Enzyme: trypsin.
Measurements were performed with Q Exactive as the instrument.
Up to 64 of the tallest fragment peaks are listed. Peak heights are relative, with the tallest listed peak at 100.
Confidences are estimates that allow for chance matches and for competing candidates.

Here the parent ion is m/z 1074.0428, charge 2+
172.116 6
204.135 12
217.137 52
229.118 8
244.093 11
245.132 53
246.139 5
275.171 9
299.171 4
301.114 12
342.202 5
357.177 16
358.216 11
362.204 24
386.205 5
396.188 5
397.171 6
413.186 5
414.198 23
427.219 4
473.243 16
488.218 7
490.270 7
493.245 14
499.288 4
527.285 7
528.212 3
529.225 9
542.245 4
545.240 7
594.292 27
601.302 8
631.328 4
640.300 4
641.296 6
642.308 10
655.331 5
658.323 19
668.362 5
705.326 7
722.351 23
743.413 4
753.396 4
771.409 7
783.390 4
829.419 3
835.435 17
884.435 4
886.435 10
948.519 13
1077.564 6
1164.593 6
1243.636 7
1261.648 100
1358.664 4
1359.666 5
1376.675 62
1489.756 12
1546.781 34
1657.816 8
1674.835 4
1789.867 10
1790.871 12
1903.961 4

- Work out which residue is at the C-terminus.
  The residue is lysine (K).

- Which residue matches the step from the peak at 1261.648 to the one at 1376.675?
  That is a gap of 115.027, so it matches aspartate (D) (residue mass 115.027).

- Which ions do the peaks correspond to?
  204.135: y2+, 217.137: a2+, 229.118: internal LD, 244.093: internal DQ, 245.132: b2+, 246.139: b2+ iso1, 275.171: y3+, 299.171: internal QGI, 301.114: internal DQG, 342.202: internal ILD, 357.177: internal LDQ, 358.216: b3+, 362.204: y4+, 414.198: internal LDQG, 427.219: internal PSEL, 473.243: b4+, 493.245: y5+, 594.292: y6+, 601.302: b5+, 631.328: y12++, 641.296: b6-NH3+, 658.323: b6+, 668.362: internal PSELLQ, 705.326: y7-NH3+, 722.351: y7+, 743.413: a7+, 753.396: b7-H2O+, 771.409: b7+, 835.435: y8+, 886.435: b8+, 948.519: y9+, 1077.564: y10+, 1164.593: y11+, 1243.636: y12-H2O+, 1261.648: y12+, 1358.664: y13-H2O+, 1359.666: y13-H2O+ iso1, 1376.675: y13+, 1489.756: y14+, 1546.781: y15+, 1657.816: y16-NH3+, 1674.835: y16+, 1789.867: y17+, 1790.871: y17+ iso1

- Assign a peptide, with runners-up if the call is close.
  MILDQGIDPSELLQTMSAGK (almost certain)

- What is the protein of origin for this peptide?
  DNA-binding protein (GPY51_17440, A0A6L9JMI1), residues 63 to 82.

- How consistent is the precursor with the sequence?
  The calculated value is m/z 1074.0398, and the resulting error is +2.8 ppm.

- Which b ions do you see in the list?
  b2, b3, b4, b5, b6, b7 and b8.